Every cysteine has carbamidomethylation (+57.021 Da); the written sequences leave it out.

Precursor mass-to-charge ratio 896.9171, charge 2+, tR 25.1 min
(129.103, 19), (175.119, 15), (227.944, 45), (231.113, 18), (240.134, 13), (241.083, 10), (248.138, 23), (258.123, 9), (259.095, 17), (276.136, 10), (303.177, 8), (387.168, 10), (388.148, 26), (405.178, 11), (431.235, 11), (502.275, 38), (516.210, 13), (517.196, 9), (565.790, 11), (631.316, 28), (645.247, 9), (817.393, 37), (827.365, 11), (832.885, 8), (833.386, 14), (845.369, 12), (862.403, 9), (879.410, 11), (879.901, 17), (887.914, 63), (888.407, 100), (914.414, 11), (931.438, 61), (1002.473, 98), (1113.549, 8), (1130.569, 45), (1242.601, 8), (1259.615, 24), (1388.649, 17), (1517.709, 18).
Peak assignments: {"888.407": "precursor-NH3²⁺", "1002.473": "y8", "887.914": "precursor-H2O²⁺", "931.438": "y7", "1130.569": "y9", "502.275": "y4", "817.393": "y6", "631.316": "y5", "388.148": "b3-NH3", "1259.615": "y10", "248.138": "a2", "1517.709": "y12", "259.095": "internal EE", "1388.649": "y11", "175.119": "y1", "833.386": "y13²⁺ M+1", "516.210": "b4-H2O", "845.369": "b7-NH3", "565.790": "y9²⁺", "431.235": "y3", "405.178": "b3", "914.414": "y7-NH3", "241.083": "internal EE-H2O", "276.136": "b2", "387.168": "b3-H2O", "645.247": "b5-H2O", "862.403": "b7", "517.196": "b4-NH3", "258.123": "b2-H2O", "832.885": "y13²⁺", "1113.549": "y9-NH3", "303.177": "y2", "1242.601": "y10-NH3"}
First choice: QFEEEKANWEAQQR (prob. 99%)
Modifications: none
Error: +1.1 ppm
Bond coverage: 13 of 13
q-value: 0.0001
Order taken from the database: none

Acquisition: Organisms in this study: Mus musculus and Heterocephalus glaber. Sample details: extract: in-gel tryptic digest. Cleaved with trypsin. Run on Orbitrap Exploris 480, fragmented with HCD.